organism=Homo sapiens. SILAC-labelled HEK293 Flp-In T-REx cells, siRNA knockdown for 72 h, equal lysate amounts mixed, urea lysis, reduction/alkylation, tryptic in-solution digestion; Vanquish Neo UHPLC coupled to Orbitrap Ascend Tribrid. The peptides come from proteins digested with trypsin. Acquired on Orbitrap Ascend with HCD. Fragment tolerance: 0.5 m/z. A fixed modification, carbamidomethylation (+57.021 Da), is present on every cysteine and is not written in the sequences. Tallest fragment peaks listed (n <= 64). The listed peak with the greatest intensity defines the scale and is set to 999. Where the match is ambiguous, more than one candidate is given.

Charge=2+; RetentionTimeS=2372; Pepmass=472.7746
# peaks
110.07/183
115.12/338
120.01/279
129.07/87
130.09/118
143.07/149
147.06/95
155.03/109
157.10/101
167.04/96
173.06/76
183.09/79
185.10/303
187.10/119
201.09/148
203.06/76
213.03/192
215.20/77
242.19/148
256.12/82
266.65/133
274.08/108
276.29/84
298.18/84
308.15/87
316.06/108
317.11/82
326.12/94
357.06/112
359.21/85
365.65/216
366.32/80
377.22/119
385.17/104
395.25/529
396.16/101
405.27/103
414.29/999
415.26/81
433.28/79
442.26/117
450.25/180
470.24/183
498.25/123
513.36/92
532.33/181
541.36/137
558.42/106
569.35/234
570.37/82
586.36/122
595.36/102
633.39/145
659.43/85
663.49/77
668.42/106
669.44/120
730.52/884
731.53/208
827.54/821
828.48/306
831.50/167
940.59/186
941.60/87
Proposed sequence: ITAFVVER(+10) [secure, 99%]
Molecular formula: C37[13C]6H71N7[15N]4O12
Calculated monoisotopic mass: 943.5366 Da
Explained intensity: 28%
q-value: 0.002
Protein: Very long-chain specific acyl-CoA dehydrogenase, mitochondrial (ACADVL, P49748)
Residues: 279-286
Ion assignments: 120.01: F immonium, 167.04: y1-H2O, 185.10: y1, 187.10: a2, 215.20: b2, 395.25: y3-H2O, 396.16: y3-H2O iso1, 433.28: b4, 532.33: b5, 659.43: y5, 730.52: y6, 731.53: y6 iso1, 831.50: y7